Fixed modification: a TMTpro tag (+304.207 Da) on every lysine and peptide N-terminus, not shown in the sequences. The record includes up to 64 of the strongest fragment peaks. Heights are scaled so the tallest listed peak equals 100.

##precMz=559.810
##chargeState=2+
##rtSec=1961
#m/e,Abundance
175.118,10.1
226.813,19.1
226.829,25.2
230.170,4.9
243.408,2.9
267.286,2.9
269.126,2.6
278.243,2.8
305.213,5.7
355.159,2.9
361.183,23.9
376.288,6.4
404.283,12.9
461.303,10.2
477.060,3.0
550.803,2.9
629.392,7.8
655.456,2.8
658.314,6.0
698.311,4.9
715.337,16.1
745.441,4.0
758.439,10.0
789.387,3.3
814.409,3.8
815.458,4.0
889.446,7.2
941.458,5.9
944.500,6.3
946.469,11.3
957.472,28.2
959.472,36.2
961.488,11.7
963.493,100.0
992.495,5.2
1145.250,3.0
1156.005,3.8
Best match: VGPAEGER
Probability correct: 0.99
Mods: only the fixed ones
Matched intensity: 31%
Cleavages seen: 6 of 7
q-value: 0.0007
Precursor neutral mass: 1117.605 Da
Assigned peaks: 175.118 y1; 305.213 intact tag; 355.159 int(GPAE); 361.183 y3; 376.288 a1; 404.283 b1; 461.303 b2; 550.803 precursor-H2O(2+); 629.392 b4; 658.314 y6; 698.311 y7-NH3; 715.337 y7; 758.439 b5; 815.458 b6; 944.500 b7

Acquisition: Enzymatic digestion was performed using trypsin. Measured on Orbitrap Fusion Lumos.